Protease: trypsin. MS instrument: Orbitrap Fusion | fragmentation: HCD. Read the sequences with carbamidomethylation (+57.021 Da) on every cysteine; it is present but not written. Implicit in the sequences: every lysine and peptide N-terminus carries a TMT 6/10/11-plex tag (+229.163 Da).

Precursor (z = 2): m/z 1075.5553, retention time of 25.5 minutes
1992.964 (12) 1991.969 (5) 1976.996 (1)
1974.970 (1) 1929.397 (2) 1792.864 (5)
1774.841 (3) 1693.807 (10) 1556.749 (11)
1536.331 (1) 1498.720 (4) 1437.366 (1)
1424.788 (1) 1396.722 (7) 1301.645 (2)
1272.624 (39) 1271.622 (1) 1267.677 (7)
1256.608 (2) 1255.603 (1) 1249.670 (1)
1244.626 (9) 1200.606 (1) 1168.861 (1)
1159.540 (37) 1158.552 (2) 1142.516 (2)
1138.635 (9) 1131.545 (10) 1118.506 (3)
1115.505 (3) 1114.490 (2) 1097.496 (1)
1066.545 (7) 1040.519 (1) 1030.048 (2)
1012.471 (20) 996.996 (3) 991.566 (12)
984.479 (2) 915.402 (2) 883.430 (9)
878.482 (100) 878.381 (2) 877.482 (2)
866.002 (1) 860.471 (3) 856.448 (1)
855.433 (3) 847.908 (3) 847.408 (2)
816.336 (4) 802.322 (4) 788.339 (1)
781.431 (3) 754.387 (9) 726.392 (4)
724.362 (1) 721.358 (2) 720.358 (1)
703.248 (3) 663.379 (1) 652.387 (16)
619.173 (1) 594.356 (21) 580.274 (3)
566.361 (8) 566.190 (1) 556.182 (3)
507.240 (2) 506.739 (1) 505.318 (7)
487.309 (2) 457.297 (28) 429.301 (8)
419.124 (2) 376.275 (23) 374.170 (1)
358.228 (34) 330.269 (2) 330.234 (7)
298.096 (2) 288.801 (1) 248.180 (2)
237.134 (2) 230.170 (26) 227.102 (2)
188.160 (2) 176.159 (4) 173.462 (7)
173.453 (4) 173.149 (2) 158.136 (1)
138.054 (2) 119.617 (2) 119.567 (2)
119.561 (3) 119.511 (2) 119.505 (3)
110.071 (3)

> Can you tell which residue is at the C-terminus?
K (lysine).

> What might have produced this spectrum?
QVHCEEFIPEFEK
Confidence: secure, 99%

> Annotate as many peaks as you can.
- 878.482: y5+
- 1272.624: b8+
- 1159.540: b7+
- 358.228: b1+
- 457.297: b2+
- 230.170: whole tag
- 376.275: y1+
- 594.356: b3+
- 1012.471: b6+
- 652.387: y3+
- 991.566: y6+
- 1556.749: y10+
- 1693.807: y11+
- 1131.545: a7+
- 754.387: b4+
- 1138.635: y7+
- 883.430: b5+
- 1244.626: a8+
- 429.301: a2+
- 566.361: a3+
- 505.318: y2+
- 1396.722: y9+
- 1267.677: y8+
- 330.234: a1+
- 1066.545: precursor-H2O++
- 1792.864: y12+
- 726.392: a4+
- 1498.720: b10+
- 110.071: H immonium
- 580.274: b7++
- 855.433: a5+
- 860.471: y5-H2O+
- 1774.841: b12+
- 847.908: y11++ 13C
- 781.431: y4+
- 556.182: internal-HCEE
- 298.096: internal-HC
- 984.479: a6+
- 487.309: y2-H2O+
- 227.102: internal-PE
- 237.134: internal-VH
- 847.408: y11++
- 1142.516: b7-NH3+
- 419.124: internal-CEE
- 1256.608: b8-NH3+ 13C
- 566.190: internal-CEEF
- 374.170: internal-PEF
- 506.739: b6++
- 1249.670: y8-H2O+
- 1255.603: b8-NH3+